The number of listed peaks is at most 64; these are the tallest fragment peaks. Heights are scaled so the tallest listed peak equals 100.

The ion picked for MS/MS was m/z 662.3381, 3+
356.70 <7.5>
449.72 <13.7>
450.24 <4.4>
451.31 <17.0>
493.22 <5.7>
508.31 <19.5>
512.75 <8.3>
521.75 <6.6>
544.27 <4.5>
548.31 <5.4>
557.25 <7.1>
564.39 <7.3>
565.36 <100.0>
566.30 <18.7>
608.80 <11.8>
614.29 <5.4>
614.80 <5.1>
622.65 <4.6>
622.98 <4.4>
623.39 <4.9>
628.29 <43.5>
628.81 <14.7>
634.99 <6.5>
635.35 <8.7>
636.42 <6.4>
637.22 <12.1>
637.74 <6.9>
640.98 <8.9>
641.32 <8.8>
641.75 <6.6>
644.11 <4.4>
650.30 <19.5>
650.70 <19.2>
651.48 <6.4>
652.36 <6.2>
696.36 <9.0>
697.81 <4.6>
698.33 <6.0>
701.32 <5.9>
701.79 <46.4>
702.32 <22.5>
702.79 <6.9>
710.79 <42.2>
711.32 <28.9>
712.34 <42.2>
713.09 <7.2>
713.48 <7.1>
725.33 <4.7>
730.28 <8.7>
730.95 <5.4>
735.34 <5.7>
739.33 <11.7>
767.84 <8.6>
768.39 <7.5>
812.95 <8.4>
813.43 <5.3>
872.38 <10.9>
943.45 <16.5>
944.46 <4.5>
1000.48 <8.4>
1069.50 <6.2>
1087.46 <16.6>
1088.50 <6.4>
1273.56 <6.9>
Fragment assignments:
y1 +K[TMTpro] 451.31
y2 +G 508.31
y3 +G 565.36
y5 2+ +WM[Oxidation] 449.72
y6 2+ +S 493.22
y7 2+ +G 521.75
y8 2+ +A 557.25
b4 872.38
b5 +A 943.45
b6 +G 1000.48
b7 +S 1087.46
b7 2+ 544.27
b9 2+ +WM[Oxidation] 710.79
b10 2+ +G 739.33
y7-H2O 2+ 512.75
b7-H2O 1069.50
b9-H2O 2+ 701.79
b10-H2O 2+ 730.28
b8-H2O 2+ or y9-H2O 2+ 628.29
y9 2+ or b8 2+ 637.22
y4 or b3 712.34
b11 2+ or y11 2+ 767.84
y3 isotope 566.30
b5 isotope 944.46
b7 isotope 1088.50
Best match: [TMTpro]-FM[Oxidation]LC[Carbamidomethyl]AGSWM[Oxidation]GGK[TMTpro]
How sure: 99%
Modifications: a TMTpro tag on the N-terminus, oxidation on M2, carbamidomethylation on C4, oxidation on M9 and a TMTpro tag on K12; Theoretical neutral mass: 1983.9866 Da; Mass error: +3.0 ppm; Share of listed intensity explained: 60%; Cleavages seen: 7 of 11; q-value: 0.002; Order not fixed by the main ion series: F1-C4, W8-M9

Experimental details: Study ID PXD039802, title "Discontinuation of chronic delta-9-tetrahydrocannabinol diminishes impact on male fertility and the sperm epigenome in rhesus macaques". The sample was taken from Macaca mulatta. The sample: run type: fraction series; material: seminal fluid; mixed conditions: pre-THC, moderate THC, heavy THC and post-discontinuation samples plus pooled reference. Enzymatic digestion was performed using trypsin. Mass spectrometer: Orbitrap Fusion. Fragments were measured at unit resolution, so match them within 0.5 m/z.